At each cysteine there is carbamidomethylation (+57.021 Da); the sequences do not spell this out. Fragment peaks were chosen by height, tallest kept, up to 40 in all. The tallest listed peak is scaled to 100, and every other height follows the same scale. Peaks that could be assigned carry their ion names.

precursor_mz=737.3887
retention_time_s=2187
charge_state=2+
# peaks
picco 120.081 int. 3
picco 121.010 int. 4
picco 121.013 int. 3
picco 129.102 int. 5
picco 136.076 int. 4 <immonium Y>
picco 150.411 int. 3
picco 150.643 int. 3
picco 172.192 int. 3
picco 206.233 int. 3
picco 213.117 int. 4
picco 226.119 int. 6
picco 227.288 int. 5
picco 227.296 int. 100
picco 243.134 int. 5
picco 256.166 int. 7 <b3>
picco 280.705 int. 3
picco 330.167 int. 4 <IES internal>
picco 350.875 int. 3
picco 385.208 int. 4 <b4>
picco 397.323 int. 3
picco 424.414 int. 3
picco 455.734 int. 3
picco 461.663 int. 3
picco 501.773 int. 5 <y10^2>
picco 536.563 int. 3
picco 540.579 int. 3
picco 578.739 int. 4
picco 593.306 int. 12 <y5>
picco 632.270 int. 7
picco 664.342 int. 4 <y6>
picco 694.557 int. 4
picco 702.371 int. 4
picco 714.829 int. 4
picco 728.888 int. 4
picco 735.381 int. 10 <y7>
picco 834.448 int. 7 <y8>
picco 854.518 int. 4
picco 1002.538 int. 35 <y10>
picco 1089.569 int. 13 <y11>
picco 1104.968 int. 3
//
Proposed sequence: AAIESPAVAAPAYSR (confidence 99%)
Chemical formula: C65H104N18O21
Calculated monoisotopic mass: 1472.7623 Da
Mass error: +0.3 ppm
Matched intensity: 34%
Cleavages seen: 7 of 14
Protein: Heat shock protein beta-1 (HSPB1, P04792)
Organism: Homo sapiens
Observed mass: 1472.763 Da
Residues whose order the peaks leave open: A1-I3, P6-A7, P11-R15

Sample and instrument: Derived from Homo sapiens. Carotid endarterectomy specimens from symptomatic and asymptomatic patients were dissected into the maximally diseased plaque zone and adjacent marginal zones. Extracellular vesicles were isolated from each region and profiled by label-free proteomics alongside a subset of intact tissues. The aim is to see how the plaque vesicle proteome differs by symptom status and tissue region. Digestion of the proteins employed trypsin. Fragmentation by HCD; spectra measured on Orbitrap Exploris 480.